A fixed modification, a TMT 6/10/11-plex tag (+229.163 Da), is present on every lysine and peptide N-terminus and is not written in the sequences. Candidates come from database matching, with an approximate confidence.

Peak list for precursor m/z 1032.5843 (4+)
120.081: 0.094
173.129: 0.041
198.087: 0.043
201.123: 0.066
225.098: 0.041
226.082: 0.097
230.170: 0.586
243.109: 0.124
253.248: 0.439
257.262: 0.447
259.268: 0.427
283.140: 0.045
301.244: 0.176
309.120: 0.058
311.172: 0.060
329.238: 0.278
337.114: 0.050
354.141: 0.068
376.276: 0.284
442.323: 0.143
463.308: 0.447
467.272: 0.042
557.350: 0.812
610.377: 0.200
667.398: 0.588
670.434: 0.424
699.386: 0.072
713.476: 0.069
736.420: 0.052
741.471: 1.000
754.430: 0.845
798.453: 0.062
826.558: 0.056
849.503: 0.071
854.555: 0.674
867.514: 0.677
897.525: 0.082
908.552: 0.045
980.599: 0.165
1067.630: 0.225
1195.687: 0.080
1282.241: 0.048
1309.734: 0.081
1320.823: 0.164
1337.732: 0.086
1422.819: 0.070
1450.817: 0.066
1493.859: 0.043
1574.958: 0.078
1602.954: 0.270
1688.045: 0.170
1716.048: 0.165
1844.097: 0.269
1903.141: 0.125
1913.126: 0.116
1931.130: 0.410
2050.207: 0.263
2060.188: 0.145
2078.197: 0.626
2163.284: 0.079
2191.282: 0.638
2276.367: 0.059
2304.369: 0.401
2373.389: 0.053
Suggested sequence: VLDLAIPVNRPGQIQSFLLSGNQNQQSILSGFSK (about even, 50%); or VLDLAIPVNRPGQLQSFLLSGNQNQQSILSGFSK (about even, 50%)
The sequence fits with Ile and with Leu.
Observed mass: 4126.308 Da
Identified fragments, taking the likeliest candidate:
* 120.081 = imm. F
* 173.129 = internal-LS-CO
* 201.123 = internal-LS
* 230.170 = cleaved tag
* 243.109 = internal-NQ
* 283.140 = internal-PGQ
* 301.244 = a1
* 311.172 = internal-PVN
* 329.238 = b1
* 376.276 = y1
* 442.323 = b2
* 463.308 = y2
* 467.272 = internal-PVNR
* 557.350 = b3
* 610.377 = y3
* 667.398 = y4
* 670.434 = b4
* 713.476 = a5
* 736.420 = y5-H2O
* 741.471 = b5
* 754.430 = y5
* 826.558 = a6
* 849.503 = y6-H2O
* 854.555 = b6
* 867.514 = y6
* 980.599 = y7
* 1067.630 = y8
* 1195.687 = y9
* 1320.823 = b10
* 1574.958 = a13
* 1602.954 = b13
* 1688.045 = a14
* 1716.048 = b14
* 1844.097 = b15
* 1903.141 = a16
* 1913.126 = b16-H2O
* 1931.130 = b16
* 2050.207 = a17
* 2060.188 = b17-H2O
* 2078.197 = b17
* 2163.284 = a18
* 2191.282 = b18
* 2276.367 = a19
* 2304.369 = b19
* 2373.389 = b20-H2O

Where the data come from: The sample was taken from Lathyrus oleraceus subsp. oleraceus. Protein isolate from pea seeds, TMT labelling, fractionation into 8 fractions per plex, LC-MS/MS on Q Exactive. Experimental condition: material: seed protein isolate. Peptides were produced with trypsin as the protease. The mass spectrometer used for acquisition was Q Exactive.